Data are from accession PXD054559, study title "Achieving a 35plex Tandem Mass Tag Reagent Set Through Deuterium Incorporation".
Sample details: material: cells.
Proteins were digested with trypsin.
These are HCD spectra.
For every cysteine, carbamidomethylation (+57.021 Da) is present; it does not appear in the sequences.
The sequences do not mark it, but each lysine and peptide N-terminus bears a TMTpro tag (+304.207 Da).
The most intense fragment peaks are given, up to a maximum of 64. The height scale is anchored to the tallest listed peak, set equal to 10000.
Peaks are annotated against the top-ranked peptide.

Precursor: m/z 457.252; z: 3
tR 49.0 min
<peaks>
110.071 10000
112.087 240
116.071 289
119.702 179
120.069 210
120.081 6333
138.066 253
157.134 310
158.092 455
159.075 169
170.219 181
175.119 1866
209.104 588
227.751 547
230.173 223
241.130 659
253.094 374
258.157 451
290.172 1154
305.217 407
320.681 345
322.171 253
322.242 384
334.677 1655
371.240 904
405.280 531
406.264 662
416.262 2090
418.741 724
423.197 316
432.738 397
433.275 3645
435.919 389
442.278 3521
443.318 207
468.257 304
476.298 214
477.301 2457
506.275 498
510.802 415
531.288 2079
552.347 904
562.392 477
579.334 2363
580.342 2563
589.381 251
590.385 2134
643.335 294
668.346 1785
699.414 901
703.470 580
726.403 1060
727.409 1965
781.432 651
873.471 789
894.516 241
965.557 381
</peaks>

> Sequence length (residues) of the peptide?
It contains 8 residues.

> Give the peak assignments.
110.071 H immonium, 112.087 R-17 immonium, 120.081 F immonium, 158.092 y1-17, 175.119 y1, 209.104 int. HA, 258.157 y2-64, 290.172 y5-64(2+), 305.217 intact tag, 322.171 y5(2+), 371.240 y3-64, 405.280 a1, 432.738 b4(2+), 433.275 b1, 435.919 parent-64(3+), 442.278 y4-64, 468.257 b5(2+), 506.275 y4, 552.347 a2, 579.334 y5-64, 580.342 b2, 643.335 y5, 699.414 a3, 726.403 y6-64, 727.409 b3, 873.471 y7-64

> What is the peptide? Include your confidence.
QFFHAIM(+15.99)R
Est. probability: 0.99
Probable second peptide in the scan: TALIHDGLAR [z=3] - 416.262 y4, 477.301 b2, 531.288 y5, 590.385 b3, 668.346 y6, 703.470 b4, 781.432 y7, 894.516 y8, 965.557 y9